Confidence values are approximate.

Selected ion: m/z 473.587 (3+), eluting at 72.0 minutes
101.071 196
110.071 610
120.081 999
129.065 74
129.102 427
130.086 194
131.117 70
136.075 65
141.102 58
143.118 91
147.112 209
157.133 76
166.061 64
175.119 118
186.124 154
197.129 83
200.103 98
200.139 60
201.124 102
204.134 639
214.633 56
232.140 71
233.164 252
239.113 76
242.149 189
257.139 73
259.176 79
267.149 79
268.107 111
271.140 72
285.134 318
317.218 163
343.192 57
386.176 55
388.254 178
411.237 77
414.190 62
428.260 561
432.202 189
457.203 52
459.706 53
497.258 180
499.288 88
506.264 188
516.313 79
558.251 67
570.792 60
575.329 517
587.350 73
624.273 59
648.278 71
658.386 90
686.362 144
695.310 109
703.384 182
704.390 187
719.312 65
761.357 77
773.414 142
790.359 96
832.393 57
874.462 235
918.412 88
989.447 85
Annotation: 101.071 is imm(Q), 110.071 is imm(H), 120.081 is imm(F), 129.102 is y1-H2O, 130.086 is y1-NH3, 147.112 is y1, 186.124 is y2-H2O, 200.103 is int. AQ, 204.134 is y2, 233.164 is a2, 239.113 is int. HT, 242.149 is int. AIG, 257.139 is int. FH-CO, 271.140 is int. AAQ, 285.134 is int. FH, 317.218 is y3, 388.254 is y4, 432.202 is int. FFH, 497.258 is y10-H2O++, 499.288 is y5-NH3, 506.264 is y10++, 516.313 is y5, 570.792 is y11-H2O++, 587.350 is y6, 658.386 is y7, 761.357 is b6, 773.414 is y8, 832.393 is b7, 874.462 is y9
Peptide: IFFHTDAAQAIGK
ID confidence: secure
Alternative assignments: none in contention
Formula: C66H99N17O18
Calculated mass: 1417.7354 Da
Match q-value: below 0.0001
Protein: cysteine desulfurase (MEDL_41806, A0A8S3T4Y5)
Protein positions: 229-241
Species: Mytilus edulis
Residues the ladder does not order: I1-F3

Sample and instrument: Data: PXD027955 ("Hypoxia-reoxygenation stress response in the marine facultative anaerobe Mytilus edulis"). organism=Mytilus edulis. Recorded for this sample: material: digestive gland mitochondria; extract: phosphoprotein enrichment; treatment: hypoxia-reoxygenation (10 min anoxia, 15 min reoxygenation). The enzyme used for digestion was trypsin. Instrument = Q Exactive.